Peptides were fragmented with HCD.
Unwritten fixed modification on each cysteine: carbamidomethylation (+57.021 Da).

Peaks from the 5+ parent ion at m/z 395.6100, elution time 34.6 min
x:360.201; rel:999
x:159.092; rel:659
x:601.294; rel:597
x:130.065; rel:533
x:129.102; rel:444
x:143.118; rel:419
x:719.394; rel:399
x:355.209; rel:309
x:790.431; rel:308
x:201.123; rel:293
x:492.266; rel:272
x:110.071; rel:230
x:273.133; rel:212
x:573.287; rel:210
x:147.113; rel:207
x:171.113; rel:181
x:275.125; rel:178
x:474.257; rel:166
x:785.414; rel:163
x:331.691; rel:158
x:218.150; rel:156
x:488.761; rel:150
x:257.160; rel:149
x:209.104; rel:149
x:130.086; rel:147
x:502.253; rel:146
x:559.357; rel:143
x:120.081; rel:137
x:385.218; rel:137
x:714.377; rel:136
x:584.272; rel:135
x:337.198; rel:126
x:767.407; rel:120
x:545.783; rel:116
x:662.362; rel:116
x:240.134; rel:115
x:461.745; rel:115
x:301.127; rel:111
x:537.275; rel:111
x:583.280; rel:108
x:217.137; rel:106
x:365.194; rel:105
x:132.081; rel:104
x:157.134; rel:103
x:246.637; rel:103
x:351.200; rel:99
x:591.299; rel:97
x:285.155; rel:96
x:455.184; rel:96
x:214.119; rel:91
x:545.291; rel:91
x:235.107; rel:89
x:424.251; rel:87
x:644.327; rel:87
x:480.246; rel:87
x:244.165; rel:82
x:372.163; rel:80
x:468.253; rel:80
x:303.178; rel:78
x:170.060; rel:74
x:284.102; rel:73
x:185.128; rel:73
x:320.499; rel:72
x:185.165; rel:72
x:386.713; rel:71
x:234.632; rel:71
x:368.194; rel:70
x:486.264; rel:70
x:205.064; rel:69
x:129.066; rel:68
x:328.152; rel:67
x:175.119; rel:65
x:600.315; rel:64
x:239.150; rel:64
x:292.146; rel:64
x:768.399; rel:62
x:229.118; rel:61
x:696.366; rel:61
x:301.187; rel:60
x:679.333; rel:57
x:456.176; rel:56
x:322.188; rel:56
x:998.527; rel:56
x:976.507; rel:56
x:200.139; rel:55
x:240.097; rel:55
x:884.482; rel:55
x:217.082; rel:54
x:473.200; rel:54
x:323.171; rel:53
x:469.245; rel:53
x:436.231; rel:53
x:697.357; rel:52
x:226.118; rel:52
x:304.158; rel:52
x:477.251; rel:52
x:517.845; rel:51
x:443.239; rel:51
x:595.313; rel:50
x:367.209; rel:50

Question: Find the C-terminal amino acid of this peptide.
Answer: Residue: lysine (K).

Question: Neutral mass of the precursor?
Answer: Taking the proton mass 1.00728 off the m/z and then multiplying by 5 gives 1973.014 Da.

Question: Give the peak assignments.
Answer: 147.113 y(1) +K | 218.150 y(2) +A | 355.209 y(3) +H | 492.266 y(4) +H | 246.637 y(4) 2+ | 303.178 y(5) 2+ +L | 331.691 y(6) 2+ +G | 719.394 y(7) +G | 360.201 y(7) 2+ | 790.431 y(8) +A | 976.507 y(9) +W | 488.761 y(9) 2+ | 545.783 y(10) 2+ +N | 595.313 y(11) 2+ +V | 257.160 b(2) +KQ | 385.218 b(3) +Q | 486.264 b(4) +T | 601.294 b(5) +D | 714.377 b(6) +I | 785.414 b(7) +A | 884.482 b(8) +V | 998.527 b(9) +N | 129.102 y(1)-H2O | 130.086 y(1)-NH3 | 200.139 y(2)-H2O | 201.123 y(2)-NH3 | 337.198 y(3)-H2O | 474.257 y(4)-H2O | 323.171 y(6)-NH3 2+ | 480.246 y(9)-NH3 2+ | 239.150 b(2)-H2O | 240.134 b(2)-NH3 | 120.081 b(2)-H2O 2+ | 367.209 b(3)-H2O | 368.194 b(3)-NH3 | 468.253 b(4)-H2O | 469.245 b(4)-NH3 | 234.632 b(4)-H2O 2+ | 583.280 b(5)-H2O | 584.272 b(5)-NH3 | 292.146 b(5)-H2O 2+ | 696.366 b(6)-H2O | 697.357 b(6)-NH3 | 767.407 b(7)-H2O | 129.066 AG internal | 143.118 AV-CO internal | 157.134 IA-CO internal | 171.113 AV internal | 185.128 IA internal | 209.104 HA internal | 214.119 VN internal | 217.082 TD internal | 229.118 DI internal | 273.133 NW-CO internal | 275.125 HH internal | 285.155 AVN internal | 301.127 NW internal | 365.194 GGLH internal | 372.163 NWA internal | 473.200 QQTD internal | 110.071 Imm-H | 159.092 Imm-W

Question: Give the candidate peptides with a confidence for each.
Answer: KQQTDIAVNWAGGLHHAK [fairly high, 90%]

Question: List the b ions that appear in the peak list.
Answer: b2, b3, b4, b5, b6, b7, b8 and b9.